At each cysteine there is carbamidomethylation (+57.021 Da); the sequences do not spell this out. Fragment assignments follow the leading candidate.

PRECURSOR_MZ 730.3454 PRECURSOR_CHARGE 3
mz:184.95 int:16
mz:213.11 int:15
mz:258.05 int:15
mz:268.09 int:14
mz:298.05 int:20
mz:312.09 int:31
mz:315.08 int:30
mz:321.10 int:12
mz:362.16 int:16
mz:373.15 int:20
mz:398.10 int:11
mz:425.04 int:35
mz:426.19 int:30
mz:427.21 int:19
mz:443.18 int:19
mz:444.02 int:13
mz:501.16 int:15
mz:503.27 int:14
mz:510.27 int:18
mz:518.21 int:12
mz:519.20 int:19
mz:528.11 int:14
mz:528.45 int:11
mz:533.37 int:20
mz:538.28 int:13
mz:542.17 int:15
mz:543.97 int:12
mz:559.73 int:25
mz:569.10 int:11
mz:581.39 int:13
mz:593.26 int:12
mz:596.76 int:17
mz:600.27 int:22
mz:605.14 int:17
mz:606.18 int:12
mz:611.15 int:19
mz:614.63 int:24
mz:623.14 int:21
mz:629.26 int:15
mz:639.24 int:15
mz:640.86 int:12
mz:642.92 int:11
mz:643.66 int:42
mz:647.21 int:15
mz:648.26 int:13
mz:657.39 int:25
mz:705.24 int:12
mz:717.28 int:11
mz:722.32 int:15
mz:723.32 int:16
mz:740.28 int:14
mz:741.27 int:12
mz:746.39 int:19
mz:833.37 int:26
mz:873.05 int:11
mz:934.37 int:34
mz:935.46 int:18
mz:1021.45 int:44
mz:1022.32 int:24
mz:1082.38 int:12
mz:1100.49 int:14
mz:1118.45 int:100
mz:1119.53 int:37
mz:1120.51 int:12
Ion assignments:
b2 258.05
b3-NH3 298.05
b3 315.08
y3-H2O 373.15
b4 443.18
y4-H2O 501.16
y4 519.20
y10++ 559.73
y5-H2O 629.26
y5 647.21
b7-H2O or b14++ 722.32
b7-NH3 723.32
b7 740.28
y6 746.39
y7 833.37
y8 934.37
y8 isotope 935.46
y9 1021.45
y9 isotope 1022.32
y10 1118.45
y10 isotope 1119.53
Peptide: QEGQPTVETTPSTSVQQEDK
Estimated confidence: 99%
Alternative assignments: none in contention
Formula: C89H145N25O39 | Calculated monoisotopic mass: 2188.0131 Da | Cleavages seen: 11 of 19 | Neutral mass: 2188.014 Da | Stretches of unproven order: Q1-E2, P5-V7, E8-T10, Q17-K20

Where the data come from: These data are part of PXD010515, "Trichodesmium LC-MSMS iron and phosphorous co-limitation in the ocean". The analysed material came from Trichodesmium erythraeum IMS101. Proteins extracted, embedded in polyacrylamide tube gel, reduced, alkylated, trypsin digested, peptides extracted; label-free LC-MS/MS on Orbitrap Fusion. Conditions of this sample: strain: IMS101. Protein digestion was performed with trypsin. Which instrument? Orbitrap Fusion. Expect fragment mass errors of up to 0.5 m/z.